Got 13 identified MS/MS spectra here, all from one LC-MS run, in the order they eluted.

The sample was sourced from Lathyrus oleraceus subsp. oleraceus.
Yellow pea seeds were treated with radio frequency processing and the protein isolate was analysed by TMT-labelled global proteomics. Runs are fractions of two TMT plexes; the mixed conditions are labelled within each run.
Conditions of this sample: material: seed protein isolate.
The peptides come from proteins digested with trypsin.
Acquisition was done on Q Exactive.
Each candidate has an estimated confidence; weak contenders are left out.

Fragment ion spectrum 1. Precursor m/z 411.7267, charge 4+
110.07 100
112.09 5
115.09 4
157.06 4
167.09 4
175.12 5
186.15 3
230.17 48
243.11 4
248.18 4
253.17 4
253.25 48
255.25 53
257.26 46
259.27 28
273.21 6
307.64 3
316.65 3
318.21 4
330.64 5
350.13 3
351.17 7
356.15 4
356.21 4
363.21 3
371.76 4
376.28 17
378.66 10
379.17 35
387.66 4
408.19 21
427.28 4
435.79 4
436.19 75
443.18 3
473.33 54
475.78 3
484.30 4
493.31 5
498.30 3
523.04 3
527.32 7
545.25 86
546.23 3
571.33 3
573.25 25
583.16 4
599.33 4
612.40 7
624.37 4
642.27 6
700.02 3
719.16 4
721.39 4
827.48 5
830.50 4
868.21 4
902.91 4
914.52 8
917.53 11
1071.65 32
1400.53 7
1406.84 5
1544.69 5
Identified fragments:
ion	m/z
y1	376.28
y2	473.33
y4++	371.76
y5++	435.79
y7	1071.65
b1	379.17
b2	436.19
b3	573.25
b4++	330.64
b5++	387.66
y3-NH3	612.40
y5-NH3++	427.28
y6-NH3++	484.30
y7-H2O++	527.32
b4-H2O	642.27
b5-H2O++	378.66
b6-NH3++	443.18
a1	351.17
a2	408.19
a3	545.25
internal NQ	243.11
Imm-H	110.07
Imm-R-NH3	112.09
cleaved tag	230.17
Leading candidate: [+229.1629]-C[+45.9877]GHSNQLRPK[+229.1629]
Probability: 90%

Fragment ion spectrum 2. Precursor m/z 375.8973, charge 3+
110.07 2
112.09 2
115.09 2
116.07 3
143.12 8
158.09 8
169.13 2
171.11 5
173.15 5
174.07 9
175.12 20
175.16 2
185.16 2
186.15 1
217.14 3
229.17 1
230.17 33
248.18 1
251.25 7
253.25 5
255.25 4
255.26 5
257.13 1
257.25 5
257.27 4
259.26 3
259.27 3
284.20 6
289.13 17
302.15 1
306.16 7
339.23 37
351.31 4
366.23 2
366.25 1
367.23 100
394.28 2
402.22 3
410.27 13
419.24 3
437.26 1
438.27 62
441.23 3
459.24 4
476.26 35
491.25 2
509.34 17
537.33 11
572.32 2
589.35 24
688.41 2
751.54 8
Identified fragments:
ion	m/z
y1	175.12
y2	306.16
y3	419.24
y4	476.26
y5	589.35
y6	688.41
b1	367.23
b2	438.27
b3	537.33
y1-NH3	158.09
y2-NH3	289.13
y3-NH3	402.22
y4-NH3	459.24
y5-NH3	572.32
a1	339.23
a2	410.27
a3	509.34
internal AV-CO	143.12
internal AV	171.11
internal AVL	284.20
internal GLM	302.15
Imm-H	110.07
Imm-R-NH3	112.09
cleaved tag	230.17
Leading candidate: [TMT6plex]-HAVLGLMR
Probability: 85%
Next best: [TMT6plex]-HAVIGLMR [15%]
Mass alone cannot separate the I and L versions.
Mods: a TMT 6/10/11-plex tag on the N-terminus
Intensity explained: 82%

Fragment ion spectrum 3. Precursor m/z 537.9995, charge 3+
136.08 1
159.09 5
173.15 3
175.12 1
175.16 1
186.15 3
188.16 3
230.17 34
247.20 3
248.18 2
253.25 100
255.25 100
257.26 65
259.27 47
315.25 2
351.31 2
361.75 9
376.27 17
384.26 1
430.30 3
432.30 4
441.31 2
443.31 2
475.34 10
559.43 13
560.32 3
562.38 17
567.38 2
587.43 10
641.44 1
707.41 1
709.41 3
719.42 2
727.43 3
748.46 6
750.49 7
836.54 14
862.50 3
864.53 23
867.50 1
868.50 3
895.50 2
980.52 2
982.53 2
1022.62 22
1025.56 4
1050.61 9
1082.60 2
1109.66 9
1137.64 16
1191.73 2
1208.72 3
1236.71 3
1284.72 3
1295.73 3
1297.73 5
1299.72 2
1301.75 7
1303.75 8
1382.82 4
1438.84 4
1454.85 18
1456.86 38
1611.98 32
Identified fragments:
ion	m/z
y1	376.27
y2	475.34
y3	562.38
y4	748.46
y5	862.50
y6	1025.56
b1	587.43
b2	750.49
b3	864.53
b4	1050.61
b5	1137.64
b6	1236.71
b5-H2O++	560.32
a1	559.43
a3	836.54
a4	1022.62
a6	1208.72
prec	1611.98
Imm-Y	136.08
Imm-W	159.09
cleaved tag	230.17
Leading candidate: [TMT6plex]-K[TMT6plex]YNWSVK[TMT6plex]
Probability: 99%
Mods: a TMT 6/10/11-plex tag on the N-terminus, a TMT 6/10/11-plex tag on K1 and a TMT 6/10/11-plex tag on K7
Intensity explained: 35%

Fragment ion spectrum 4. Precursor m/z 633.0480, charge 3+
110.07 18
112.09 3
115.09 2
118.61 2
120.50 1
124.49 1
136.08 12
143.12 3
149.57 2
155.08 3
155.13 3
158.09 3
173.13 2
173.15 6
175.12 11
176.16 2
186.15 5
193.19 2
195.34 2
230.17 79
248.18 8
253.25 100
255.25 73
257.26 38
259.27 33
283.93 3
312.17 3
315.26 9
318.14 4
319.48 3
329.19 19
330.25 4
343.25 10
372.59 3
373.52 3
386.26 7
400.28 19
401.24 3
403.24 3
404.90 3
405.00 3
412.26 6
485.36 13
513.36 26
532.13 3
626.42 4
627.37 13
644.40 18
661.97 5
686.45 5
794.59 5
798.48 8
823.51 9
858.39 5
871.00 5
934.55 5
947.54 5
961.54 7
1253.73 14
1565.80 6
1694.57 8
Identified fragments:
ion	m/z
y1	175.12
y3	329.19
y4	686.45
y5	823.51
y5++	412.26
y9	1253.73
y9++	627.37
b1	343.25
b2	400.28
b3	513.36
b4	644.40
b6	798.48
b7	961.54
y1-NH3	158.09
y3-NH3	312.17
a1	315.26
a3	485.36
internal PGY	318.14
Imm-H	110.07
Imm-R-NH3	112.09
Imm-Y	136.08
cleaved tag	230.17
Leading candidate: [TMT6plex]-IGIMPGYIHK[TMT6plex]PGR
Probability: 99%
Mods: a TMT 6/10/11-plex tag on the N-terminus and a TMT 6/10/11-plex tag on K10
Intensity explained: 45%

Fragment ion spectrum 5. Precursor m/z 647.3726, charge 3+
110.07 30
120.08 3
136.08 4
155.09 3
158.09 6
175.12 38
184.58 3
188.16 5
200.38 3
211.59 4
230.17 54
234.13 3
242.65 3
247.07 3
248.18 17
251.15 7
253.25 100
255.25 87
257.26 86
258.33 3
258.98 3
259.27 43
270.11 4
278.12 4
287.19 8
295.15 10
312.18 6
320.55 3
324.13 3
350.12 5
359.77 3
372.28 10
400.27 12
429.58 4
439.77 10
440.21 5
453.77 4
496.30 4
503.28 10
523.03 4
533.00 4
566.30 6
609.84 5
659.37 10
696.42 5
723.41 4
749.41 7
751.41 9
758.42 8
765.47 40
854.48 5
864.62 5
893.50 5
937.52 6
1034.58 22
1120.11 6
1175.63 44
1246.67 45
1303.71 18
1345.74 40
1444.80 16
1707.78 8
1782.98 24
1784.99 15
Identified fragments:
ion	m/z
y1	175.12
y2	312.18
y4	496.30
y7	765.47
y9	937.52
y10	1034.58
y11++	696.42
b1	287.19
b2	400.27
b4++	453.77
b7	1175.63
b8	1246.67
b9	1345.74
b10	1444.80
b11++	758.42
y1-NH3	158.09
y2-NH3	295.15
a2	372.28
internal PGD	270.11
internal PGDAV	440.21
Imm-H	110.07
cleaved tag	230.17
Leading candidate: [+229.1629]-GLC[+45.9877]K[+229.1629]PGDAVVALHR
Probability: 90%

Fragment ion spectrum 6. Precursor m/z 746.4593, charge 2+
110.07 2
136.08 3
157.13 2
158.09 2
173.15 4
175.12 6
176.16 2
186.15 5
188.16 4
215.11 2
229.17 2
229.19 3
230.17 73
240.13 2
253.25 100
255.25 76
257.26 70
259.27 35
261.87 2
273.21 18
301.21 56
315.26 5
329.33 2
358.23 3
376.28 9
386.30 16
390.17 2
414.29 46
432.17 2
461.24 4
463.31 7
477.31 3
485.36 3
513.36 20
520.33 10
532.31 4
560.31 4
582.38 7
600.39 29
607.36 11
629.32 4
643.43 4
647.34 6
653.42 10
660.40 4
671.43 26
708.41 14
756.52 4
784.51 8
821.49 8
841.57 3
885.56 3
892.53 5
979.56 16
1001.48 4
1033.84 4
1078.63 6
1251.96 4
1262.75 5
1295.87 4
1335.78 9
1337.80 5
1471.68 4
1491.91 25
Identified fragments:
ion	m/z
y1	376.28
y2	463.31
y3	520.33
y4	607.36
y5	708.41
y6	821.49
y7	892.53
y8	979.56
y9	1078.63
b1	301.21
b2	414.29
b3	513.36
b4	600.39
b5	671.43
b6	784.51
b7	885.56
b4-H2O	582.38
b5-H2O	653.42
a1	273.21
a2	386.30
a3	485.36
a5	643.43
prec	1491.91
cleaved tag	230.17
Leading candidate: [TMT6plex]-AIVSAITSGSK[TMT6plex]
Probability: 99%
Mods: a TMT 6/10/11-plex tag on the N-terminus and a TMT 6/10/11-plex tag on K11
Intensity explained: 51%

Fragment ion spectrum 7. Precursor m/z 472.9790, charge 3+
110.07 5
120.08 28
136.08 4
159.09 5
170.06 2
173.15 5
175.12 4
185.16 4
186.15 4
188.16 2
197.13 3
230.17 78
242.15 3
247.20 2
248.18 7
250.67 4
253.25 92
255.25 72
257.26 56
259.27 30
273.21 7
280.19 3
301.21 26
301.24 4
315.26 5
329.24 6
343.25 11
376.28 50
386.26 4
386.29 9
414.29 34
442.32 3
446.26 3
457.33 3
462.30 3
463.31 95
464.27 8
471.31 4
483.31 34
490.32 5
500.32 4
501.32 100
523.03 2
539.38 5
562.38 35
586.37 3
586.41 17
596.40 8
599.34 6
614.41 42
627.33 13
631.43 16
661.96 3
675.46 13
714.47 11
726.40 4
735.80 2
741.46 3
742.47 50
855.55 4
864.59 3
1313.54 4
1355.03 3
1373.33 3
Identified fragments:
ion	m/z
y1	376.28
y2	463.31
y3	562.38
y4	675.46
b1	301.21
b2	414.29
b3	501.32
b4	614.41
b5	742.47
b6	855.55
b3-H2O	483.31
b4-H2O	596.40
a1	273.21
a2	386.29
a4	586.41
a5	714.47
internal LQ	242.15
cleaved tag	230.17
Leading candidate: [TMT6plex]-ALSLQLVSK[TMT6plex]
Probability: 99%
Mods: a TMT 6/10/11-plex tag on the N-terminus and a TMT 6/10/11-plex tag on K9
Intensity explained: 57%

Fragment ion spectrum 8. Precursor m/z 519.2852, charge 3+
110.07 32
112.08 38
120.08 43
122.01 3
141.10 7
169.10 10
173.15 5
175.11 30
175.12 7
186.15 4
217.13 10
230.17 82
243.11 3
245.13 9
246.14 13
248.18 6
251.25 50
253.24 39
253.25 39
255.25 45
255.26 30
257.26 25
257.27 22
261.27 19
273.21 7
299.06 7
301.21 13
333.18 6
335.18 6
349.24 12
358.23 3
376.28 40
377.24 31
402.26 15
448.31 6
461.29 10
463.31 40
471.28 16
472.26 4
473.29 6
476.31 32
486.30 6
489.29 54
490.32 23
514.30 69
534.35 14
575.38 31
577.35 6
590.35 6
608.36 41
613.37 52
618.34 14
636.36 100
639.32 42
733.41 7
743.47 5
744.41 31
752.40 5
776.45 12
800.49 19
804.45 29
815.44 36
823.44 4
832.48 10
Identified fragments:
ion	m/z
y1	376.28
y2	490.32
y3	639.32
y4	752.40
y5	823.44
b1	301.21
b2	402.26
b3	489.29
b4	636.36
b5	733.41
b6	804.45
y2-NH3	473.29
b3-H2O	471.28
b4-H2O	618.34
a1	273.21
a3	461.29
a4	608.36
a6	776.45
Imm-F	120.08
cleaved tag	230.17
Leading candidate: [+229.1629]-ATSFPALC[+45.9877]NK[+229.1629]
Probability: 90%

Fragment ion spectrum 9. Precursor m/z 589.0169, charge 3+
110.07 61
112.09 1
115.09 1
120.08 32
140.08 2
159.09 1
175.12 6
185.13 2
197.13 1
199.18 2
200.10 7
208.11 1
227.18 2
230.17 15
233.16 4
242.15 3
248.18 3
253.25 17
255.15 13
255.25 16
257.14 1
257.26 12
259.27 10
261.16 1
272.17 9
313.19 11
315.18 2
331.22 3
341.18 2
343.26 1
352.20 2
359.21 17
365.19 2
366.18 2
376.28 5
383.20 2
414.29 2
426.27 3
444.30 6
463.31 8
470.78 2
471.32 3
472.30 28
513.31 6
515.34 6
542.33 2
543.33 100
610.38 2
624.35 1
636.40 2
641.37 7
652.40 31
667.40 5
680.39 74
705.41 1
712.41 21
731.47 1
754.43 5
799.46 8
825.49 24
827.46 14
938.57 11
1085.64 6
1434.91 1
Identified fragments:
ion	m/z
y1	175.12
y2	272.17
y4	513.31
y5	641.37
y6	712.41
y7	825.49
y8	938.57
y9	1085.64
b1	359.21
b2	472.30
b3	543.33
b4	680.39
b5	827.46
b6++	470.78
y2-NH3	255.15
y3-NH3	383.20
y5-NH3	624.35
a1	331.22
a2	444.30
a3	515.34
a4	652.40
internal IA	185.13
internal IL-CO	199.18
internal AQ	200.10
internal IL	227.18
internal FI-CO	233.16
internal QI	242.15
internal FI	261.16
internal LAQ	313.19
internal ILAQ	426.27
Imm-H	110.07
Imm-R-NH3	112.09
Imm-F	120.08
cleaved tag	230.17
Leading candidate: [TMT6plex]-EIAHFILAQIQPR
Probability: 99%
Mods: a TMT 6/10/11-plex tag on the N-terminus
Intensity explained: 81%

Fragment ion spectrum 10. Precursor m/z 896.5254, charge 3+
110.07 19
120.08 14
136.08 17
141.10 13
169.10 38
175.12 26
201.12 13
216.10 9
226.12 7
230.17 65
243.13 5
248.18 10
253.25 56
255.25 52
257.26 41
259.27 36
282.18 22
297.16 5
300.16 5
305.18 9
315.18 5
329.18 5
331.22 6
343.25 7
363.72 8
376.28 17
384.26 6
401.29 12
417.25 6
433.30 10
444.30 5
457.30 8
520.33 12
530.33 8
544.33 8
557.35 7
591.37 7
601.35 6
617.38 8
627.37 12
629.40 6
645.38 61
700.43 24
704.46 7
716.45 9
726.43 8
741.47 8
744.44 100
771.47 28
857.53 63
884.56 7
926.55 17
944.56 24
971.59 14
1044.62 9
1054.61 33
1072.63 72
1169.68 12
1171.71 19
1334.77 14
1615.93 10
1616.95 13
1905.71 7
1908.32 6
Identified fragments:
ion	m/z
y1	175.12
y3	401.29
y4	530.33
y5	629.40
y6	700.43
y7	771.47
y8	884.56
y9	971.59
y11	1171.71
y12	1334.77
b1	343.25
b2	457.30
b3	544.33
b4	645.38
b5	744.44
b6	857.53
b7	944.56
b8	1072.63
b9	1169.68
b13	1615.93
y3-NH3	384.26
b4-H2O	627.37
b5-H2O	726.43
b7-H2O	926.55
b8-H2O	1054.61
a4	617.38
a5	716.45
a8	1044.62
internal PA-CO	141.10
internal PA	169.10
internal TV	201.12
internal SQ	216.10
internal QP	226.12
internal EL	243.13
internal PAL	282.18
internal QPA	297.16
internal AVE	300.16
internal ISQ	329.18
Imm-Y	136.08
cleaved tag	230.17
Leading candidate: [TMT6plex]-LNSTVISQPALYVTSLAAVELLR
Probability: 99%
Mods: a TMT 6/10/11-plex tag on the N-terminus
Intensity explained: 69%

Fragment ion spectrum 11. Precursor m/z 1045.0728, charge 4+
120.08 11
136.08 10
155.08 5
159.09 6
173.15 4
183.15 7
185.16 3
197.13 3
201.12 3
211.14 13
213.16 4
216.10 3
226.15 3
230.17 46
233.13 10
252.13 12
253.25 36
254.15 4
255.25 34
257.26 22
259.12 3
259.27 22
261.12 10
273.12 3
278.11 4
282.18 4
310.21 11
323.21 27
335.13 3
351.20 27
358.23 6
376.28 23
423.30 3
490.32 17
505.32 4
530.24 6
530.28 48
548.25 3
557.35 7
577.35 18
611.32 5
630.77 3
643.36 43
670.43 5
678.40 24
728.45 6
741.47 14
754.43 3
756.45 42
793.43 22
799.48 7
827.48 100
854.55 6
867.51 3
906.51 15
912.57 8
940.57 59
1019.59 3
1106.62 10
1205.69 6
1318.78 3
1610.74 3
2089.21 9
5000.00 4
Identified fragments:
ion	m/z
y1	376.28
y2	490.32
y3	577.35
y4	678.40
y5	793.43
y6	906.51
y7	1019.59
y8	1106.62
y9	1205.69
y10	1318.78
b1	358.23
b3	530.28
b4	643.36
b5	756.45
b6	827.48
b7	940.57
a5	728.45
a6	799.48
a7	912.57
internal PG	155.08
internal IP-CO	183.15
internal LV-CO	185.16
internal VP	197.13
internal SL	201.12
internal IP	211.14
internal LV	213.16
internal NT	216.10
internal PY-CO	233.13
internal PPG	252.13
internal PGV	254.15
internal PY	261.12
internal GNT	273.12
internal YN	278.11
internal AIP	282.18
internal PLV	310.21
internal NYG	335.13
internal PPGV	351.20
internal PLVI	423.30
internal PYWT	548.25
internal PPGVPY	611.32
Imm-Y	136.08
Imm-W	159.09
cleaved tag	230.17
Leading candidate: [TMT6plex]-QGDLIAIPPGVPYWTYNYGNTPLVIVSLLDTSNK[TMT6plex]
Probability: 90%
Mods: a TMT 6/10/11-plex tag on the N-terminus and a TMT 6/10/11-plex tag on K34
Intensity explained: 74%

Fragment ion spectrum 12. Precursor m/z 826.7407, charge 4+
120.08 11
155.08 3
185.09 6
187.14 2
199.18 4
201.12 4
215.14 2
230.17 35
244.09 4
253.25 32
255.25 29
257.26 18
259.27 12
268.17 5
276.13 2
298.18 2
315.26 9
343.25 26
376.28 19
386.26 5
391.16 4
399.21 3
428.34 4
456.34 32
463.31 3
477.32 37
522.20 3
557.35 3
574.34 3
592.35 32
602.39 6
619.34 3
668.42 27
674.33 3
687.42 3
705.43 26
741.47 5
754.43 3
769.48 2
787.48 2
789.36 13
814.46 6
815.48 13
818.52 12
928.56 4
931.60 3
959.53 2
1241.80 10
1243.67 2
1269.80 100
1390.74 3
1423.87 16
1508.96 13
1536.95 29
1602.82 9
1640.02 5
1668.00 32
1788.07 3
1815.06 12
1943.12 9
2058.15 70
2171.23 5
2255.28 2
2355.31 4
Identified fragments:
ion	m/z
y1	376.28
y2	477.32
y3	592.35
y4	705.43
y5	818.52
y6	931.60
b1	343.25
b2	456.34
b4	668.42
b7	1269.80
b9	1423.87
b10	1536.95
b11	1668.00
b12	1815.06
b13	1943.12
b14	2058.15
b15	2171.23
y3-H2O	574.34
y4-H2O	687.42
b17-H2O	2355.31
a1	315.26
a2	428.34
a7	1241.80
a10	1508.96
internal PG	155.08
internal IT-CO	187.14
internal IT	215.14
internal QD	244.09
internal PGI	268.17
internal FQ	276.13
internal FQD	391.16
internal PGIM	399.21
internal MFQD	522.20
internal FPK[TMT6plex]	602.39
internal PGIMFQ	674.33
internal PDFPK[TMT6plex]	814.46
Imm-F	120.08
cleaved tag	230.17
Leading candidate: [TMT6plex]-IIPDFPK[TMT6plex]PGIMFQDITTLLLDTK[TMT6plex]
Probability: 99%
Mods: a TMT 6/10/11-plex tag on the N-terminus, a TMT 6/10/11-plex tag on K7 and a TMT 6/10/11-plex tag on K23
Intensity explained: 77%

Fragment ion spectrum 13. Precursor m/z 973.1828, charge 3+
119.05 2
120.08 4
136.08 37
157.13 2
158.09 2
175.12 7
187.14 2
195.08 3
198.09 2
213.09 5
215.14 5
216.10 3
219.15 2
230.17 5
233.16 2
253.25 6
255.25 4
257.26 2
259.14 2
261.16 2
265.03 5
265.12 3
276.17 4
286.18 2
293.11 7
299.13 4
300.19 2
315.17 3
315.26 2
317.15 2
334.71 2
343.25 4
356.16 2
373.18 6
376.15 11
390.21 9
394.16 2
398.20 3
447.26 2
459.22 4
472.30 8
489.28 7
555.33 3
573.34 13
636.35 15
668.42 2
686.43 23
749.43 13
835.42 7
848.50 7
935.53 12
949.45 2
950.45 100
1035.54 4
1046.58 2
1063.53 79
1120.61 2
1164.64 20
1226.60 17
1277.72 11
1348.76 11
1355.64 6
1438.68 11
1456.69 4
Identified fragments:
ion	m/z
y1	175.12
y2	276.17
y3	390.21
y4	489.28
y5	636.35
y6	749.43
y7	848.50
y8	935.53
y10	1164.64
y11	1277.72
y12	1348.76
b1	343.25
b2	472.30
b3	573.34
b4	686.43
b5	835.42
b6	950.45
b7	1063.53
b8	1226.60
b9	1355.64
b10	1456.69
y1-NH3	158.09
y2-NH3	259.14
y3-NH3	373.18
b3-H2O	555.33
b4-H2O	668.42
b10-H2O	1438.68
a1	315.26
a7	1035.54
internal TL-CO	187.14
internal QS-H2O	198.09
internal TL	215.14
internal QS	216.10
internal IF-CO	233.16
internal IF	261.16
internal C[+45.9877]D	265.03
internal YE-CO	265.12
internal TLA	286.18
internal YE	293.11
internal TQS-H2O	299.13
internal SVI	300.19
internal QSV	315.17
internal TQS	317.15
internal YET-H2O	376.15
internal YET	394.16
internal SVIF	447.26
Imm-F	120.08
Imm-Y	136.08
cleaved tag	230.17
Leading candidate: [+229.1629]-LETLC[+45.9877]DLYETLAITQSVIFVNTR
Probability: 90%